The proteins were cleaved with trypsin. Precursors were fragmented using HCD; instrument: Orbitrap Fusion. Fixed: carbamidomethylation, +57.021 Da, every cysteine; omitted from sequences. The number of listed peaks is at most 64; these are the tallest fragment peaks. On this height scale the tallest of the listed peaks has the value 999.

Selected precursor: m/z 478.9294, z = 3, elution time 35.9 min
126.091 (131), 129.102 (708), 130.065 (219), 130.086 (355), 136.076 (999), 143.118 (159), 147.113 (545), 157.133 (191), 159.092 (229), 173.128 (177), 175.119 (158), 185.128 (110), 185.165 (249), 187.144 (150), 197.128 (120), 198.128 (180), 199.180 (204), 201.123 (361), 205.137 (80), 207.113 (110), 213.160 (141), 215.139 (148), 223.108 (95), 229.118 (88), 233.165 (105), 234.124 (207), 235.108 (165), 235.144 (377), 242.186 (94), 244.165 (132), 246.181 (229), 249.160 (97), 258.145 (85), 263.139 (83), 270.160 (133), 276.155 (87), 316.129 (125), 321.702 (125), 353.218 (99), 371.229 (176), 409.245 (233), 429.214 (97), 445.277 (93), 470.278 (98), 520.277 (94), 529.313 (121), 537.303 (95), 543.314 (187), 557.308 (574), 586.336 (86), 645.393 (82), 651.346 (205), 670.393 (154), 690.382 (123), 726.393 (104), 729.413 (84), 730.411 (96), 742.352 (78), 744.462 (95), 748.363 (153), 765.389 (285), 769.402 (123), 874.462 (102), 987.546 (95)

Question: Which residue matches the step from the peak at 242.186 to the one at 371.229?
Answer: The interval measures 129.043 and matches glutamate (E), residue mass 129.043.

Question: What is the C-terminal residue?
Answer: Lysine, i.e. K.

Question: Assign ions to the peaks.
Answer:
129.102  y1-H2O
130.086  y1-NH3
136.076  immonium Y
147.113  y1
159.092  immonium W
242.186  b2
246.181  y2
353.218  b3-H2O
371.229  b3
409.245  y3
429.214  int. LEW
520.277  y4-NH3
529.313  a4
537.303  y4
557.308  b4
651.346  y5
670.393  b5
748.363  y6-NH3
765.389  y6

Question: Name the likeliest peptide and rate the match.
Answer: KLEWINNQYVK (99%)

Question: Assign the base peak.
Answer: The peak at m/z 136.076 is immonium Y: the immonium ion of tyrosine.

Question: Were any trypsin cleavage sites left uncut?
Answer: Total missed: 1 (after K1).

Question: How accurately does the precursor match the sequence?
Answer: The expected m/z is 478.9295, making the error -0.2 ppm.

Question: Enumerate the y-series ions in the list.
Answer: y1, y2, y3, y4, y5 and y6.